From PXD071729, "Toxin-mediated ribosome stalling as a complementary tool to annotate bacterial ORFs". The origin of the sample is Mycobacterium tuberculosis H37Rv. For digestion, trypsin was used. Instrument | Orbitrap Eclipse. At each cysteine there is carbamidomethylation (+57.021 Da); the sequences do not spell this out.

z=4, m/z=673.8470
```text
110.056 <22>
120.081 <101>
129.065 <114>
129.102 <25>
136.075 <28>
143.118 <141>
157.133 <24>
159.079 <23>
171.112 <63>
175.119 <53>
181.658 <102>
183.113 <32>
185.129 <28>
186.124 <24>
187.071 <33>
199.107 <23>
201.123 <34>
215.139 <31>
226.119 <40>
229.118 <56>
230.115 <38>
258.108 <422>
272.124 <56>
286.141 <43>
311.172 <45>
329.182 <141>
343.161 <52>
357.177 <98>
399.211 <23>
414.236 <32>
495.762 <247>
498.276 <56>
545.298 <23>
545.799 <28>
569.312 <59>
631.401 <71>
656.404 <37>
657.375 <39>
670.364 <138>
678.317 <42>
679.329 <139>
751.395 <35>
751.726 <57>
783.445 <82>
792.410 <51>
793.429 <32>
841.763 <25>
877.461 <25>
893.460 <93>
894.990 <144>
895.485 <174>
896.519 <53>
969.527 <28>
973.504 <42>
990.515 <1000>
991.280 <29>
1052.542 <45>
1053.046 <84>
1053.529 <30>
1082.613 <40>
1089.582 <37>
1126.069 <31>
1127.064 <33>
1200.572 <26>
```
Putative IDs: {"AVDGVFAEDPRVNPEAELLTAVSHR": "99%"}
Modified residues: none
Elemental formula: C117H186N34O39
Precursor mass error: -1.0 ppm
Bond coverage: 13 of 24
Protein match: Uridylate kinase (pyrH, P9WHK5)
Residues: 186-210
Taxon: Mycobacterium tuberculosis
Neutral mass: 2691.359 Da
Residues the ladder does not order: A1-V2, A7-D9, P10-E17, S23-H24
Fragment assignments: 175.119 -> y1, 399.211 -> y3, 498.276 -> y4, 569.312 -> y5, 670.364 -> y6, 783.445 -> y7, 896.519 -> y8, 894.990 -> y16²⁺, 1052.542 -> y19²⁺, 1126.069 -> y20²⁺, 171.112 -> b2, 286.141 -> b3, 343.161 -> b4, 1053.529 -> b20-H2O²⁺, 143.118 -> a2, 272.124 -> internal-VDG, 311.172 -> internal-VNP, 120.081 -> immonium F, 895.485 -> y16²⁺ isotope, 1053.046 -> y19²⁺ isotope